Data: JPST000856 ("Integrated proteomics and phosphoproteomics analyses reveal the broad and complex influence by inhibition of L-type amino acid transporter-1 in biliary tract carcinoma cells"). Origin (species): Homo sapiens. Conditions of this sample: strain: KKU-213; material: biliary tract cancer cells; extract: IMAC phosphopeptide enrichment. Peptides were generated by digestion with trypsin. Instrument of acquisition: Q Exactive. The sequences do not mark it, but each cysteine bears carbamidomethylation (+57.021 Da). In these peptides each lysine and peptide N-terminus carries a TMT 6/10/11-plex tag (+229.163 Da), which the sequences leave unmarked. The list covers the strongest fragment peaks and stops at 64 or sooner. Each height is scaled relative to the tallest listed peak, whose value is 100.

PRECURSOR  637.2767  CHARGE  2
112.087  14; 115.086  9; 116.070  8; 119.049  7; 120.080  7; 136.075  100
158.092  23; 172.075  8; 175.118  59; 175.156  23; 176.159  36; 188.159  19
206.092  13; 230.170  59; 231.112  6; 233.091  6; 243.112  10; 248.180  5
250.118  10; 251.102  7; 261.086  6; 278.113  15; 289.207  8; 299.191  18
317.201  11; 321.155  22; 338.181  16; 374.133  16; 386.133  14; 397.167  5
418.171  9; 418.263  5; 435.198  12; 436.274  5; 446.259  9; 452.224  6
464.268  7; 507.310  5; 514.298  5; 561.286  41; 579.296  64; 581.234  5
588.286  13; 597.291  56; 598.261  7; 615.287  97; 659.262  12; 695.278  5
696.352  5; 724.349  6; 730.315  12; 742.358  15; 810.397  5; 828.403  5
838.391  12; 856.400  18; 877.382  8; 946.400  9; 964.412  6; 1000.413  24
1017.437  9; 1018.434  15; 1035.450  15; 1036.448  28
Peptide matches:
1) S[Phospho]FDYNYR, probability 0.99
Mods: phosphorylation on S1
Elemental formula: C52[13C]4H78N12[15N]O19P
Monoisotopic mass: 1272.5379 Da
Mass error: +0.7 ppm
Bond coverage: 6 of 6
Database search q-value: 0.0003
Species: Homo sapiens
Measured neutral mass: 1272.539 Da
Fragment matches: 136.075 immonium Y, 615.287 y4, 175.118 y1, 230.170 cleaved tag, 561.286 b3-H3PO4, 158.092 y1-NH3, 321.155 y2-NH3, 338.181 y2, 278.113 int(YN), 112.087 immonium R-NH3, 588.286 precursor-H3PO4++, 838.391 b5-H3PO4, 730.315 y5, 435.198 y3-NH3, 659.262 b3, 250.118 int(YN-CO), 446.259 b2-H3PO4, 877.382 y6, 120.080 immonium F, 598.261 y4-NH3, 452.224 y3, 724.349 b4-H3PO4, 397.167 b1